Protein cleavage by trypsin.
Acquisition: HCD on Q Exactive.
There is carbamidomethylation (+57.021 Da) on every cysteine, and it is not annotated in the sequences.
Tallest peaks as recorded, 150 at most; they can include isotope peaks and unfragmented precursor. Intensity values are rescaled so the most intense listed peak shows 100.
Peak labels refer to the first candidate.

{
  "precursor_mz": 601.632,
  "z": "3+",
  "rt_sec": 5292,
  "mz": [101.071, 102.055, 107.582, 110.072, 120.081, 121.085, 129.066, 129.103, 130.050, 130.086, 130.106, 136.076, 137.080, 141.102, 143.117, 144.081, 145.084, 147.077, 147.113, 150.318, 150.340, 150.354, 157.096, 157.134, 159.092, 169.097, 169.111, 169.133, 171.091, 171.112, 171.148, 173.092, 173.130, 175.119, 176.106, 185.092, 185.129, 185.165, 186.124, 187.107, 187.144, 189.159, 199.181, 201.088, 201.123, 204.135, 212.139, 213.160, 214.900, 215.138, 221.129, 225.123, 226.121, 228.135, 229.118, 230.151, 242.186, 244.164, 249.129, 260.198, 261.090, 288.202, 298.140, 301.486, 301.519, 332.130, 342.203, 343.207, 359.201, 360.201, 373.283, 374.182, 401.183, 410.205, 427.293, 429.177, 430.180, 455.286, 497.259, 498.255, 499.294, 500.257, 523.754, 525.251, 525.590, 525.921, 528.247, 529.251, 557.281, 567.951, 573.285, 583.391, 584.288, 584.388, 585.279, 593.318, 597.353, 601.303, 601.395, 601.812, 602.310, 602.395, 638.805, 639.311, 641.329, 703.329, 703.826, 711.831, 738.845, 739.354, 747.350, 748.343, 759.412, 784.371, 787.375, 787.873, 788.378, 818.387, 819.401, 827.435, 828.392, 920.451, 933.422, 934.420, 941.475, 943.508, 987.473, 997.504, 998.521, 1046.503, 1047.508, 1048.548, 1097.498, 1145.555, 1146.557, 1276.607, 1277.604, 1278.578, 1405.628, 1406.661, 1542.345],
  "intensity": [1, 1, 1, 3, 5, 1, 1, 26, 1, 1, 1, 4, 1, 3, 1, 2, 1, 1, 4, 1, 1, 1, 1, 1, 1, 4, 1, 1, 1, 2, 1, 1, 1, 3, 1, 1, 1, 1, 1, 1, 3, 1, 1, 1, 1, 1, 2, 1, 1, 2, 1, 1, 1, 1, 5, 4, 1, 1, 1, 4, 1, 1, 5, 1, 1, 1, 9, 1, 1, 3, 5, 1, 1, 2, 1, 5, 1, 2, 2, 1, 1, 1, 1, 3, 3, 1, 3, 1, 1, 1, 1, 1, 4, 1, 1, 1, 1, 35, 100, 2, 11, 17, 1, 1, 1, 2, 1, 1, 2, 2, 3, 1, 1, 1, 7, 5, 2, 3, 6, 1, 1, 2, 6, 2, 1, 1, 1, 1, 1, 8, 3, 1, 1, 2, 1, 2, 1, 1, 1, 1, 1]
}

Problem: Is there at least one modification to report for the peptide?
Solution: No, none to report.

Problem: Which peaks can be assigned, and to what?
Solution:
101.07: Q immonium
102.06: E immonium
110.07: H immonium
136.08: Y immonium
137.08: Y immonium iso1
175.12: y1
212.14: b2-H2O
230.15: b2
249.13: y4++
298.14: internal PAE
332.13: internal AEM
360.20: y3
374.18: y6++
401.18: y7-NH3++
429.18: internal PAEM
430.18: internal PAEM iso1
497.26: y4
523.75: y9++
525.25: y14+++
525.59: y14+++ iso1
525.92: y14+++ iso2
528.25: internal PAEMV
529.25: internal PAEMV iso1
567.95: y15+++
573.29: y10++
584.29: y5
638.81: y11++
639.31: y11++ iso1
641.33: internal PAEMVL
703.33: y12++
703.83: y12++ iso1
738.85: y13++
747.35: y6
787.38: y14++
787.87: y14++ iso1
788.38: y14++ iso2
818.39: y7
933.42: y8
934.42: y8 iso1
1046.50: y9
1047.51: y9 iso1
1145.56: y10
1146.56: y10 iso1
1276.61: y11
1277.60: y11 iso1
1405.63: y12

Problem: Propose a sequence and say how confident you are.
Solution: {"TKPAEMVLDAYSHGQR": 0.99}